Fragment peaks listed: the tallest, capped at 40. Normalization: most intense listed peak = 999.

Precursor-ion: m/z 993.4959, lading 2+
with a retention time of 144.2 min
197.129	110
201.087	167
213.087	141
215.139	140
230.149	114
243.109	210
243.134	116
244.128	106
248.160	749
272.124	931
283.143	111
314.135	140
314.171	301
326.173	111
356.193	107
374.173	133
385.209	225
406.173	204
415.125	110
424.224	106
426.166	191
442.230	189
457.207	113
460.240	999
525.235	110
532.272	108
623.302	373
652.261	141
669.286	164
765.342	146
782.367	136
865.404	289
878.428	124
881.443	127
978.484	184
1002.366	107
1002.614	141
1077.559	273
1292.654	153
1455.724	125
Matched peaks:
460.24 y4
272.12 b3
248.16 y2
623.30 y5
314.17 internal-AEI
865.40 y7
1077.56 y9
385.21 b4
243.11 internal-NQ
406.17 internal-NQY
426.17 internal-FYD
442.23 y4-H2O
978.48 y8
201.09 internal-AE
213.09 internal-PD
215.14 internal-EI-CO
314.14 internal-PDT
243.13 internal-EI
230.15 y2-H2O
525.24 internal-FYDV
532.27 b5
356.19 internal-INQ
244.13 a3
424.22 internal-IFY
Top hit: AAEIFYDVVINQYPDTK
Reliability: very high, 99%
Close rivals: n/a
Mods: none | Calculated mass: 1984.9782 Da | Precursor error: -0.5 ppm | Matched intensity: 76% | Protein's organism: Chlorobaculum tepidum | Precursor neutral mass: 1984.977 Da | Stretches of unproven order: A1-E3, Y6-V8, N11-Q12, P14-D15, T16-K17

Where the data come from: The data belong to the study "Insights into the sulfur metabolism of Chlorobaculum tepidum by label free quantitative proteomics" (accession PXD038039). The origin of the sample is Chlorobaculum tepidum TLS. Recorded for this sample: material: whole cell lysate; time: 40 hours post incubation. Digestion was done with trypsin. Fragmented using HCD.